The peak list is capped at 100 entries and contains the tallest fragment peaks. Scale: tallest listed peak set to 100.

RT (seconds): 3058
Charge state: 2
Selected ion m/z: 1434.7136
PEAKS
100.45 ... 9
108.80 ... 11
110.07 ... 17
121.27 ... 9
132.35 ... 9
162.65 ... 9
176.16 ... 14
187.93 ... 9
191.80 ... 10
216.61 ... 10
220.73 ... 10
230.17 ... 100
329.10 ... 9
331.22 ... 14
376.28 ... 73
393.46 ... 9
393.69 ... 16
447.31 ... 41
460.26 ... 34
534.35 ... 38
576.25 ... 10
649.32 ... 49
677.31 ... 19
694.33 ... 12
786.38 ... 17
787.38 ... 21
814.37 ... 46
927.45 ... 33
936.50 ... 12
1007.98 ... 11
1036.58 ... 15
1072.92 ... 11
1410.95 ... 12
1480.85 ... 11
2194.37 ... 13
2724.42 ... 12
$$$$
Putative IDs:
1) (tmt)-TEGC(cam)HLYLSEDALDC(cam)EIVSAK(tmt)	0.90
Elemental formula: C117[13C]8H200N28[15N]2O42S2 | Matched intensity: 64% | Bond coverage: 8 of 20 | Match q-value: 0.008 | Protein match: Adenylyl cyclase-associated protein 2 (Cap2, Q9CYT6)
Peak labels: imm. H = 110.07, intact tag = 230.17, b1 = 331.22, y1 = 376.28, y2 = 447.31, b2 = 460.26, y3 = 534.35, a4 = 649.32, b4 = 677.31, a5 = 786.38, b5 = 814.37, b6 = 927.45

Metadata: Derived from Mus musculus. Experimental condition: strain: C57BL/6 background; material: tibialis anterior muscle; health: mixed: healthy and Duchenne muscular dystrophy models; time: 16 weeks of age; multiplexed genotypes: wild type, mdx, mdx52 (3 mice each); fraction: IEF fraction 28. The proteins were cleaved with trypsin. Setup: Q Exactive, HCD.